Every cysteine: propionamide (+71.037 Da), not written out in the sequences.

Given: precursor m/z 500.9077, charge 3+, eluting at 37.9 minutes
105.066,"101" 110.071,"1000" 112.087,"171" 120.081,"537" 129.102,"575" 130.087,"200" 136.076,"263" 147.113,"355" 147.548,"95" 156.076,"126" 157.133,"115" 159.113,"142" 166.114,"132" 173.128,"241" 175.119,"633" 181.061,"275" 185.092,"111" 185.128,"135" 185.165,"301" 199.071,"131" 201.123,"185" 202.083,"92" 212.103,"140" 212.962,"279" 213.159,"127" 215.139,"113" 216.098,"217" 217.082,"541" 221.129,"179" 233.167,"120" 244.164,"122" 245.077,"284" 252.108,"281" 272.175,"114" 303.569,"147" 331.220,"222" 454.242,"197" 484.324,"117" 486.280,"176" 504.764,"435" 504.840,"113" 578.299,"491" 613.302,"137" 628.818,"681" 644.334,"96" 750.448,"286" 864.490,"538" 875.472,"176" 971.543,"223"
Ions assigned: immonium R-NH3 at 112.087; immonium F at 120.081; immonium Y at 136.076; y2++ at 166.114; y1+ at 175.119; a2+ at 217.082; b2+ at 245.077; y2+ at 331.220; y7++ at 454.242; y8++ at 504.764; y9++ at 578.299; y10++ at 628.818
Proposed peptide: DETFTYAQVDRR (prob. 99%)
PTMs: none | Elemental formula: C64H97N19O23 | Precursor mass error: +0.5 ppm | Matched intensity: 37% | Bond coverage: 6 of 11 | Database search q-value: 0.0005

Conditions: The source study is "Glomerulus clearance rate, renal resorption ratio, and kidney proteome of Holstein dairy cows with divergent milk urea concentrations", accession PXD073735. The origin of the sample is Bos taurus. Sample details: strain: German Holstein; material: kidney cortex and medulla; medium: total mixed ration, 15% crude protein. Cleaved with trypsin. Measurements were performed with Q Exactive HF as the instrument.